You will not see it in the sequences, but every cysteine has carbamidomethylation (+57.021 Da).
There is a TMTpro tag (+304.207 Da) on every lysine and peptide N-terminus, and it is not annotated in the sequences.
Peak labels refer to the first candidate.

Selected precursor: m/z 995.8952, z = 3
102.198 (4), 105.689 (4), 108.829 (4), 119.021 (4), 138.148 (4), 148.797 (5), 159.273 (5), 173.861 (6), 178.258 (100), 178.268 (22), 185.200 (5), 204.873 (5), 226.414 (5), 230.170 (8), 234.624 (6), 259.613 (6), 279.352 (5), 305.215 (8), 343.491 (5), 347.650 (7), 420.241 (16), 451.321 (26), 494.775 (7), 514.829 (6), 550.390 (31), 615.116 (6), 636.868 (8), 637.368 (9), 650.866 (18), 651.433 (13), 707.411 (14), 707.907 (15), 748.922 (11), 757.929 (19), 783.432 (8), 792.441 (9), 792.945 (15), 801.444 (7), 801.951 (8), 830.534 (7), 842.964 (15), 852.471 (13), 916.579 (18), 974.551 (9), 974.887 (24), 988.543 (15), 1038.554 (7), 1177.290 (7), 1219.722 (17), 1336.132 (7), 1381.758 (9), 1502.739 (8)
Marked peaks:
451.321: y1
550.390: y2
651.433: y3
420.241: b1
988.543: b6
494.775: b6++
650.866: b9++
707.411: b10++
757.929: b11++
801.444: b12++
1219.722: y9-CH4SO
748.922: b11-H2O++
792.441: b12-H2O++
792.945: b12-NH3++
842.964: b13-H2O++
974.551: parent-CH4SO+++
305.215: whole tag
707.907: b10++ M+1
801.951: b12++ M+1
974.887: parent-CH4SO+++ M+1
Best candidate: DIRPSDIAQITSTPTSSM(+15.99)LTVK, probability 90%
Mods: oxidation on M18
Mass error: +9.7 ppm
Explained intensity: 48%
Cleavages seen: 9 of 21
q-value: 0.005

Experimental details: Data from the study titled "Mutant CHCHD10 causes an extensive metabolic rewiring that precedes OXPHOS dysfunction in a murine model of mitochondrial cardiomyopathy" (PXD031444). Sample: Mus musculus. Sample conditions: material: heart. Digestion protease: trypsin. The instrument in this experiment was Orbitrap Fusion Lumos; ions were fragmented by HCD.